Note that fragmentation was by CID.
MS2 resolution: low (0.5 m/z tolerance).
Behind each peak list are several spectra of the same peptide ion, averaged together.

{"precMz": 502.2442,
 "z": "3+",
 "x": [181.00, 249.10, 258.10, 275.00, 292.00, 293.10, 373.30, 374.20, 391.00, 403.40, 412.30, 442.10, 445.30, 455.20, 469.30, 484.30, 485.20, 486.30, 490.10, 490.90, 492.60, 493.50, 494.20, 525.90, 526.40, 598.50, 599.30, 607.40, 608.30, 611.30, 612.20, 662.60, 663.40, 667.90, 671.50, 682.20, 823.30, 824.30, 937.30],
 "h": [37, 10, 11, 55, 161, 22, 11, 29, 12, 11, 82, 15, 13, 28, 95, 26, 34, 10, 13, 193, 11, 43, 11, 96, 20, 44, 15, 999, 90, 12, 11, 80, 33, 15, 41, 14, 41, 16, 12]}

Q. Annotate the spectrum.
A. 275.00 (b2-NH3), 292.00 (b2), 412.30 (y7++), 455.20 (b3), 469.30 (y8++), 525.90 (y9++), 607.40 (y10++), 662.60 (y11-H2O++ or y11-NH3++), 823.30 (y7), 824.30 (y7 isotope)

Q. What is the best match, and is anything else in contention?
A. YQYLNPNDHVNK
How sure: 0.99

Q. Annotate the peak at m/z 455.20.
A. m/z 455.20: b3, the first 3 residues (YQY), charge 1+.

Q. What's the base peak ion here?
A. m/z 607.40 is identified as y10++, representing the last 10 residues (YLNPNDHVNK), charge 2+.

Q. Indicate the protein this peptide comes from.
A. Aspartate ammonia-lyase (aspA, P0AC38), residues 129 to 140.